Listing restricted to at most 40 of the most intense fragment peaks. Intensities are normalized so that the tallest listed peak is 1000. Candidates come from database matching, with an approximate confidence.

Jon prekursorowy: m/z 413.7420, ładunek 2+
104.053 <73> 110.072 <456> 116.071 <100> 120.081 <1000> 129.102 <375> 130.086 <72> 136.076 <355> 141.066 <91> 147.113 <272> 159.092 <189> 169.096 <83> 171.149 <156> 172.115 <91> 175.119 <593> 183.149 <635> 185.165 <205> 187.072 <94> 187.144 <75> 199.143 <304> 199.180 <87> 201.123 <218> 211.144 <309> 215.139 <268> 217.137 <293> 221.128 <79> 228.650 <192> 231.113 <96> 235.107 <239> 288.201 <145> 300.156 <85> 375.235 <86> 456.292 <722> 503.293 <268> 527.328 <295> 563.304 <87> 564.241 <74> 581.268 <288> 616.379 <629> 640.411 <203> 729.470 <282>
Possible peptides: {"ADLAPALR": "near certain, 99%"}
Calculated mass: 825.4709 Da | Cleavages seen: 5 of 7 | Protein match: Spermatogenesis-associated protein 2-like protein (SPATA2L, Q8IUW3) | Protein positions: 65-72
Matched peaks: {"y4": 456.292, "y1": 175.119, "y5": 527.328, "y6": 640.411, "y4^2": 228.650, "y2": 288.201, "b2": 187.072, "b3": 300.156}

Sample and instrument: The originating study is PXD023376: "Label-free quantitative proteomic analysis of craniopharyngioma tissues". Sample source (organism): Homo sapiens. Recorded for this sample: material: tumor tissue; clinical group: adamantinomatous craniopharyngioma. The digestion used trypsin. MS/MS on Q Exactive Plus, fragmentation by HCD.